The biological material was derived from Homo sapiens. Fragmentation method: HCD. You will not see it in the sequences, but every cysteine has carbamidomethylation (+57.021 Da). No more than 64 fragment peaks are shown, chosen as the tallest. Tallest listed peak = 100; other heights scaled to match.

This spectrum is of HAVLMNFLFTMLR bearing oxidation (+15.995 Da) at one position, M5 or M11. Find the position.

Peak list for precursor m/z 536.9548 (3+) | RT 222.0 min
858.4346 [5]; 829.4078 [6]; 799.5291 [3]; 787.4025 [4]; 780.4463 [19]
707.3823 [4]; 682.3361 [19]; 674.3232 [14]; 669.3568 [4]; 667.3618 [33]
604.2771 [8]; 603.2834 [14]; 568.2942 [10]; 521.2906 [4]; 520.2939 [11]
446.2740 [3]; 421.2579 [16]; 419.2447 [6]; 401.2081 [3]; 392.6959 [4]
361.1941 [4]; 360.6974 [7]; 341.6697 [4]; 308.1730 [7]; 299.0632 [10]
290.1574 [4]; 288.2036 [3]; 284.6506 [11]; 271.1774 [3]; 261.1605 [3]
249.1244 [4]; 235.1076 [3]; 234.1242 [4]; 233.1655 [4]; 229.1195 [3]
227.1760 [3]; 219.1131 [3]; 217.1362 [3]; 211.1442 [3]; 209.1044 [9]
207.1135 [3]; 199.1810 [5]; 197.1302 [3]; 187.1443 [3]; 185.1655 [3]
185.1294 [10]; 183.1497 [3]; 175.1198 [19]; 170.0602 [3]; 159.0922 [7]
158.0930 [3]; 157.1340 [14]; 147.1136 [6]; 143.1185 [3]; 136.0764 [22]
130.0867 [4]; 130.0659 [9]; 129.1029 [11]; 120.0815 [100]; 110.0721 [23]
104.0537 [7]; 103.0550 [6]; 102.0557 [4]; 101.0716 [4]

HAVLM(ox)NFLFTMLR, modified at M5. Ion(s) y5 at 667.3618, b6 at 682.3361 and y6 at 780.4463: match for M5, no match for M11.

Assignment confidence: confident, 99%
Ion assignments:
Imm-M	104.05
Imm-H	110.07
Imm-F	120.08
y1-NH3	158.09
y1	175.12
b2	209.10
internal-FL-CO	233.17
internal-FT	249.12
internal-FL	261.16
y2-NH3	271.18
b5++	284.65
y2	288.20
b3	308.17
b6++	341.67
y3	419.24
b4	421.26
y4	520.29
b5	568.29
y5	667.36
b6	682.34
y6	780.45
b7	829.41